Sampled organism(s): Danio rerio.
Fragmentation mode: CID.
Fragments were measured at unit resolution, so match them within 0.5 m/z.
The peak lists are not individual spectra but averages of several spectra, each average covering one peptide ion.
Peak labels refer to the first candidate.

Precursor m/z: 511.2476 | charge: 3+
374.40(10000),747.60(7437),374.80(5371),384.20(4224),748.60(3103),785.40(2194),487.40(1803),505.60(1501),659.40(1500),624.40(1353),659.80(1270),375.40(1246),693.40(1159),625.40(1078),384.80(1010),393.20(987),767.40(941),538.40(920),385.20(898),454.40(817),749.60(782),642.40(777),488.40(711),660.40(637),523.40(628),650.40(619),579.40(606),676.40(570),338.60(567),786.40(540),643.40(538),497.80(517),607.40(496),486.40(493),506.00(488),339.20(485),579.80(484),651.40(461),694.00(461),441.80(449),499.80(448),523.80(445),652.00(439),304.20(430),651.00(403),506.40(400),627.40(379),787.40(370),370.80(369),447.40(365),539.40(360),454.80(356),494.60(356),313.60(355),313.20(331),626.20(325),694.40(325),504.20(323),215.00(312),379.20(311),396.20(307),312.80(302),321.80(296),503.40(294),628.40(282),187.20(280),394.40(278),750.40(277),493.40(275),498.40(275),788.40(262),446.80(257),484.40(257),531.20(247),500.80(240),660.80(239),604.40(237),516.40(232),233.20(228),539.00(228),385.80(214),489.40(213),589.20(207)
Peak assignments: y(3) = 374.40, y(4) = 487.40, y(6) = 747.60, y(7)(2+) = 454.40, y(10)(2+) = 659.40, b(4) = 538.40, b(6) = 785.40, b(6)(2+) = 393.20, b(11)(2+) = 693.40, b(5)-18 = 607.40, b(6)-18 = 767.40, b(6)-18(2+) = 384.20, precursor-18(3+) = 505.60, y(4)+i = 488.40, y(6)+i = 748.60, b(6)+i = 786.40
First choice: TLC(cam)YSC(cam)PYIQVK, 0.99
Calculated monoisotopic mass: 1530.7211 Da
Backbone bonds with an ion: 7 of 11
Residues whose order the peaks leave open: T1-L2, C3-Y4, P7-Y8, Q10-V11